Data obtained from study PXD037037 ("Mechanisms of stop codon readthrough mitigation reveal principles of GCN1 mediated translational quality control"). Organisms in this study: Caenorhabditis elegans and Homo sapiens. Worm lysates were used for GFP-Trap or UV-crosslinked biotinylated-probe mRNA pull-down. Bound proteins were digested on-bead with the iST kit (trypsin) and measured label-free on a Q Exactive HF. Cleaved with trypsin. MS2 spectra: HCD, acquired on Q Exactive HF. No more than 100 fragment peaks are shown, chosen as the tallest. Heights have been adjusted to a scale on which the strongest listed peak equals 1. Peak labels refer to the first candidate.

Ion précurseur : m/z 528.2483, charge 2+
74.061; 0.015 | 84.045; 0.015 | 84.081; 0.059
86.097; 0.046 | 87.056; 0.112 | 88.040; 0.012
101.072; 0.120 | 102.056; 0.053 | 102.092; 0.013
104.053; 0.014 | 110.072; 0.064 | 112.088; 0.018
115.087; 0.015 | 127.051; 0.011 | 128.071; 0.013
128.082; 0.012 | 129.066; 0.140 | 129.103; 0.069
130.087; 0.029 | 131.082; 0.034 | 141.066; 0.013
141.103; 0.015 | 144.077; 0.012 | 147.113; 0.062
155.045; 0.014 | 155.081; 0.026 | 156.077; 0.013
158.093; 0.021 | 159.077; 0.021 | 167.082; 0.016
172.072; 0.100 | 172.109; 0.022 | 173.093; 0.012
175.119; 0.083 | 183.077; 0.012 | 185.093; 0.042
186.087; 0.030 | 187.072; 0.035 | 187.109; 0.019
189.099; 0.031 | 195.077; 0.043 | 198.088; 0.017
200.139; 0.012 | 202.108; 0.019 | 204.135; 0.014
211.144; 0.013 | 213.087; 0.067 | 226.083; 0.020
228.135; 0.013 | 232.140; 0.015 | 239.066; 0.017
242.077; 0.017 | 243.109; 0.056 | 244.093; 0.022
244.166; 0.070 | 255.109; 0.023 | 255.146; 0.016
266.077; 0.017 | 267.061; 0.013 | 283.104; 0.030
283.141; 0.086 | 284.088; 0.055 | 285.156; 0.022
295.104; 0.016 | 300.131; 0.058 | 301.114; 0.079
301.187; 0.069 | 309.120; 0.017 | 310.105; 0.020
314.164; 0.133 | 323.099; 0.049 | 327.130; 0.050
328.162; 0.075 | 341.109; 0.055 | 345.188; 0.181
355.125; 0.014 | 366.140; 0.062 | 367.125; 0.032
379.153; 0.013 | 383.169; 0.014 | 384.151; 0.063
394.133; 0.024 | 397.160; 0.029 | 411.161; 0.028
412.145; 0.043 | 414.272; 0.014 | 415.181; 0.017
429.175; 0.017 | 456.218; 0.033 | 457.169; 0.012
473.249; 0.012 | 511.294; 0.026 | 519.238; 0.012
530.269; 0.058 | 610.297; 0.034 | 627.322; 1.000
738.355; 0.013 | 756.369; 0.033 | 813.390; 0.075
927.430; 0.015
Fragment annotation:
m/z 175.119: y1 +R
m/z 232.140: y2 +G
m/z 345.188: y3 +P[+15.9949]
m/z 473.249: y4 +Q
m/z 530.269: y5 +G
m/z 627.322: y6 +P
m/z 314.164: y6++
m/z 756.369: y7 +E
m/z 813.390: y8 +G
m/z 927.430: y9 +N
m/z 129.066: b2 +GA
m/z 243.109: b3 +N
m/z 300.131: b4 +G
m/z 429.175: b5 +E
m/z 158.093: y1-NH3
m/z 328.162: y3-NH3
m/z 456.218: y4-NH3
m/z 610.297: y6-NH3
m/z 738.355: y7-H2O
m/z 226.083: b3-NH3
m/z 283.104: b4-NH3
m/z 411.161: b5-H2O
m/z 412.145: b5-NH3
m/z 101.072: a2
m/z 519.238: prec-H2O++
m/z 144.077: int. NG-CO
m/z 155.081: int. PG
m/z 159.077: int. GE-CO
m/z 172.072: int. NG
m/z 186.087: int. AN
m/z 187.072: int. GE
m/z 283.141: int. PGQ
m/z 301.114: int. NGE
m/z 84.045: imm(E-H2O)
m/z 87.056: imm(N)
m/z 102.056: imm(E)
m/z 112.088: imm(R-NH3)
Possible identities:
  GANGEPGQP[+15.9949]GR (0.90)
Mods: oxidation on P9; Chemical formula: C41H66N16O17; Theoretical neutral mass: 1054.4792 Da; Share of listed intensity explained: 62%; Cleavages seen: 9 of 10; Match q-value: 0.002; Stretches of unproven order: G1-A2